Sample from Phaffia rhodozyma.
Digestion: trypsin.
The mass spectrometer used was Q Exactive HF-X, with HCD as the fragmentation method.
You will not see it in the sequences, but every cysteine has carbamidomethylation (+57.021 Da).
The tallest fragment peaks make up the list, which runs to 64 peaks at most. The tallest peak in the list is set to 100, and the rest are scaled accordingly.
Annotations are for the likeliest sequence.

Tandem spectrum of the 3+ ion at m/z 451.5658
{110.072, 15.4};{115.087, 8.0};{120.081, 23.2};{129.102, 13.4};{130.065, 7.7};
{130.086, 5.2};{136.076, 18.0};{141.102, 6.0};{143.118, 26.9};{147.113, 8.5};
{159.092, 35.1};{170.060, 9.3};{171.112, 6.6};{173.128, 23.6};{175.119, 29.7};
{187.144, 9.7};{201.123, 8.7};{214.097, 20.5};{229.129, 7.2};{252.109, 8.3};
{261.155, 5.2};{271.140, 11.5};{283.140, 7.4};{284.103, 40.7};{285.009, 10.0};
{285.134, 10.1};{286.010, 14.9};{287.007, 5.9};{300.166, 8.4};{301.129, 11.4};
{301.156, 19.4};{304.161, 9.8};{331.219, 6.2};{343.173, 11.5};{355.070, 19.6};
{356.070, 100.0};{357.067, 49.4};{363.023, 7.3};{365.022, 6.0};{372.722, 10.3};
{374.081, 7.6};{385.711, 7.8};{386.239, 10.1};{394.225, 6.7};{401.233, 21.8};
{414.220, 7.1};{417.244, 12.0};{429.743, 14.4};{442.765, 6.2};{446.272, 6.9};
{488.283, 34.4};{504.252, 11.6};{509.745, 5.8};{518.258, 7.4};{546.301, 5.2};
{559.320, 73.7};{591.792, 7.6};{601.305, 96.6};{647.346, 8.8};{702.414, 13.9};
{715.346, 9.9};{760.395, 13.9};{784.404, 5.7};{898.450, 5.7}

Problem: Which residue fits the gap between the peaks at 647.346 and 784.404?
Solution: Subtraction gives 137.058, which matches the residue mass of histidine (H) (137.059).

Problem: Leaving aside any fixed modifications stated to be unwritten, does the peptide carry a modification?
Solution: No modifications to list.

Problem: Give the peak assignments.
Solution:
y1 +R: 175.119
y4 +TVA: 446.272
y6 +SN: 647.346
y7 +H: 784.404
y8 +N: 898.450
y9(2+) +H: 518.258
y10(2+) +F: 591.792
b2 +GL: 171.112
y2-17: 229.129
y9-17(2+): 509.745
a2: 143.118
H immonium: 110.072
F immonium: 120.081

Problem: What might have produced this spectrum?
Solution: GLFHNHSNTVAR (confidence 99%)

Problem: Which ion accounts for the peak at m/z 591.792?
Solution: Ion: y10(2+). m/z: 591.792. Corresponds to the last 10 residues (FHNHSNTVAR), charge 2+.

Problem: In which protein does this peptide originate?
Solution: Drebrins and related actin binding proteins (A0A0F7SLZ2), residues 93 to 104.